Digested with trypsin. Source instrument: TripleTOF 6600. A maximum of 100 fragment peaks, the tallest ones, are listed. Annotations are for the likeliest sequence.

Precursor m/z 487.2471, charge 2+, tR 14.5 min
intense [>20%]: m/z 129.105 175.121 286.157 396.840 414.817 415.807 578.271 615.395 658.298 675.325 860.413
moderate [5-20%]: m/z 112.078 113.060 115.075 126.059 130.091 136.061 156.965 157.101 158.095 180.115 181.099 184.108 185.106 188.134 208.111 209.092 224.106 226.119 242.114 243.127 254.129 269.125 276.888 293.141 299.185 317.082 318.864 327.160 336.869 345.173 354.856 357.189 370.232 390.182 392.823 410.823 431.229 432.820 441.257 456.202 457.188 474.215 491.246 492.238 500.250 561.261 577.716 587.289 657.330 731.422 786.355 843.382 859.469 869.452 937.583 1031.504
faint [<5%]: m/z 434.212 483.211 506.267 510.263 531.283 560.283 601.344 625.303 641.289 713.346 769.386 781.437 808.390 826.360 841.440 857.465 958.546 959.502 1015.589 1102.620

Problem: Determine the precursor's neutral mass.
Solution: 972.480 Da, obtained as 2 × (m/z − 1.00728).

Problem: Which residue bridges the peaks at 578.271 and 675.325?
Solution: The gap comes to 97.054. The residue that fits is proline (P), residue mass 97.053.

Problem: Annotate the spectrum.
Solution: 675.325 [y(6)], 578.271 [y(5)], 860.413 [y(8)], 286.157 [y(2)-NH3], 658.298 [y(6)-NH3], 175.121 [y(1)], 242.114 [PSG internal], 786.355 [y(7)-NH3], 491.246 [y(4)], 158.095 [y(1)-NH3], 224.106 [PSG-H2O internal], 657.330 [y(6)-H2O], 474.215 [y(4)-NH3], 843.382 [y(8)-NH3], 434.212 [y(3)]

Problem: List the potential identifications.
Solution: IGQPSGMQR
Confidence in the match: 0.99

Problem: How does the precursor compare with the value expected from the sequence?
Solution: That is an error of -1.5 ppm, since the calculated m/z is 487.2478.

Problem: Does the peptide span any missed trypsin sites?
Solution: It has none.

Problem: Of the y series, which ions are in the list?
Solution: y1, y3, y4, y5, y6 and y8.